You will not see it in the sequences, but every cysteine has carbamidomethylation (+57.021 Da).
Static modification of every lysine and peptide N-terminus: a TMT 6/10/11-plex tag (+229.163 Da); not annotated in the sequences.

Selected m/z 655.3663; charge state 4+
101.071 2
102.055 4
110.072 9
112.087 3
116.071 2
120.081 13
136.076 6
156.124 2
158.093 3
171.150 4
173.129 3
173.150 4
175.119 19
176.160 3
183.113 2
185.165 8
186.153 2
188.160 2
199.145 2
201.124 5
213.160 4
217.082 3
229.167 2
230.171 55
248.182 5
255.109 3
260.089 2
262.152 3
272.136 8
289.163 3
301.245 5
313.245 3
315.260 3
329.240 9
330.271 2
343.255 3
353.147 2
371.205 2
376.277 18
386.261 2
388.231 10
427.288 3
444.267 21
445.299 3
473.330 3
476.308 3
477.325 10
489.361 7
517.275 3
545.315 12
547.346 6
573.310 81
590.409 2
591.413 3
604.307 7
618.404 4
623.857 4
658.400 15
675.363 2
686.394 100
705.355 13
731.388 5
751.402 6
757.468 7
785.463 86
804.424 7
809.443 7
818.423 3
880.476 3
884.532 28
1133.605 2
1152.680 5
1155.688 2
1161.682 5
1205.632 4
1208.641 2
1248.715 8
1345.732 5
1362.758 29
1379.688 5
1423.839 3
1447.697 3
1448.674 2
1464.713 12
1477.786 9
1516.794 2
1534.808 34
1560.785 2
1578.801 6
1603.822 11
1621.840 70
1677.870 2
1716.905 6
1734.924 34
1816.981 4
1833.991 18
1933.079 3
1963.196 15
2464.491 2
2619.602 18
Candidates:
#1 VDEIVVLSGDNSKVTSEVNR, probability 0.99
Mods: only the fixed ones; Elemental formula: C106[13C]8H194N28[15N]2O39; Mass error: +1.2 ppm; Bonds covered: 19 of 19; Taxon: Homo sapiens; Precursor neutral mass: 2617.436 Da
Peak assignments: 175.119 y1; 289.163 y2; 388.231 y3; 517.275 y4; 604.307 y5; 705.355 y6; 804.424 y7; 1161.682 y8; 1248.715 y9; 1362.758 y10; 1477.786 y11; 1534.808 y12; 1621.840 y13; 1734.924 y14; 1833.991 y15; 329.240 b1; 444.267 b2; 573.310 b3; 686.394 b4; 785.463 b5; 884.532 b6; 158.093 y1-NH3; 272.136 y2-NH3; 371.205 y3-NH3; 1345.732 y10-NH3; 1516.794 y12-H2O; 1603.822 y13-H2O; 1716.905 y14-H2O; 1816.981 y15-NH3; 301.245 a1; 545.315 a3; 658.400 a4; 757.468 a5; 171.150 internal VV-CO; 173.129 internal LS-CO; 183.113 internal LS-H2O; 185.165 internal IV-CO; 199.145 internal VV; 201.124 internal LS; 213.160 internal IV; 217.082 internal SE; 260.089 internal SGD; 427.288 internal SK-H2O; 445.299 internal SK; 102.055 immonium E; 112.087 immonium R-NH3; 230.171 whole tag

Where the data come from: The sample was sourced from Homo sapiens. Digest: trypsin. The peptides were measured on Q Exactive HF-X. Processing: isotope clusters collapsed and converted to charge 1; other peaks left as measured.